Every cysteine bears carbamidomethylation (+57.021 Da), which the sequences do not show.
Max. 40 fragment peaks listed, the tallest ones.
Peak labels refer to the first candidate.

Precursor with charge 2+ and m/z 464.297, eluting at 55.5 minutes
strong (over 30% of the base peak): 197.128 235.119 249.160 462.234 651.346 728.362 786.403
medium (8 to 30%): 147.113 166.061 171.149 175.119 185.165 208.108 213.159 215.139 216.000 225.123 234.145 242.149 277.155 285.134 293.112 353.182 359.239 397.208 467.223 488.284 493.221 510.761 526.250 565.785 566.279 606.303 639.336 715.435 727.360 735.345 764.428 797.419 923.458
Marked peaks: 185.17 a2, 715.44 y6, 147.11 y1, 213.16 b2
Best candidate: LVLEVVQK
Estimated confidence: 90%
Mods: none; Molecular formula: C43H78N10O12; Intensity explained: 10%; Backbone bonds with an ion: 2 of 7; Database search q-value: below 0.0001; Precursor neutral mass: 926.579 Da
Likely co-fragmented peptide: EIQPHFLEYSK, charge 3, m/z 464.24; its peaks: 234.15 y2, 397.21 y3, 526.25 y4, 639.34 y5, 786.40 y6, 923.46 y7

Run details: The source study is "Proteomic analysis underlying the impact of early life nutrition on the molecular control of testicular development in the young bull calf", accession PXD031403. Biological source: Bos taurus. Conditions of this sample: material: testes parenchyma. Digestion was done with trypsin. Acquisition: HCD on Q Exactive.